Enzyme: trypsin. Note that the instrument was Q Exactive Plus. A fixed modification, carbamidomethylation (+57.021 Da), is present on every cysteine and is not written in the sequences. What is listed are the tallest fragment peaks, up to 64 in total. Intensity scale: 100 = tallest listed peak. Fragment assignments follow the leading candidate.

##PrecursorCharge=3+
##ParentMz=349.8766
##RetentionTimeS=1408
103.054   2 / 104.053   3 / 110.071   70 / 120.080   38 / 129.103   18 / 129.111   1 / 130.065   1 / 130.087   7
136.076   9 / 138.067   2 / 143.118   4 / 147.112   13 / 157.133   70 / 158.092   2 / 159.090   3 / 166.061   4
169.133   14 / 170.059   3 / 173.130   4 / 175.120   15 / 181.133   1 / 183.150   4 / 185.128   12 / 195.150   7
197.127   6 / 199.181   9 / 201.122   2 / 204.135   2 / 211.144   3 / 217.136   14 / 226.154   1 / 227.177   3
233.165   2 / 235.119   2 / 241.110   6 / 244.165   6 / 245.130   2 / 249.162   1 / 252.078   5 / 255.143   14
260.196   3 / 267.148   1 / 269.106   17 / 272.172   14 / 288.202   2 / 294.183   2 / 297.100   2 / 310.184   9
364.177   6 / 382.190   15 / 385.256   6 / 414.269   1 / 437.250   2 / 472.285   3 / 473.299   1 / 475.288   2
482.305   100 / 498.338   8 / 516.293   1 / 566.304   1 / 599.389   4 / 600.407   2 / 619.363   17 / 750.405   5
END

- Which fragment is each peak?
  175.120 [y_1], 272.172 [y_2], 385.256 [y_3], 482.305 [y_4], 619.363 [y_5], 310.184 [y_5^2], 750.405 [y_6], 185.128 [b_2], 566.304 [b_5], 437.250 [b_8^2], 158.092 [y_1-17], 255.143 [y_2-17], 157.133 [a_2], 183.150 [internal PL-28], 211.144 [internal PL], 217.136 [internal IM-28], 235.119 [internal HP], 241.110 [internal MH-28], 245.130 [internal IM], 269.106 [internal MH], 382.190 [internal IMH], 104.053 [M immonium], 110.071 [H immonium], 129.111 [R immonium]

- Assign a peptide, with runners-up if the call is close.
  1) AIIMHPLPR (99%)

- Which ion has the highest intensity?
  That's y_4 at m/z 482.305, in other words the last 4 residues (PLPR), charge 1+.

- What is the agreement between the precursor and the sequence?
  The theoretical value, m/z 349.8759, yields a relative error of +2.0 ppm.

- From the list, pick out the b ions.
  b2, b5 and b8.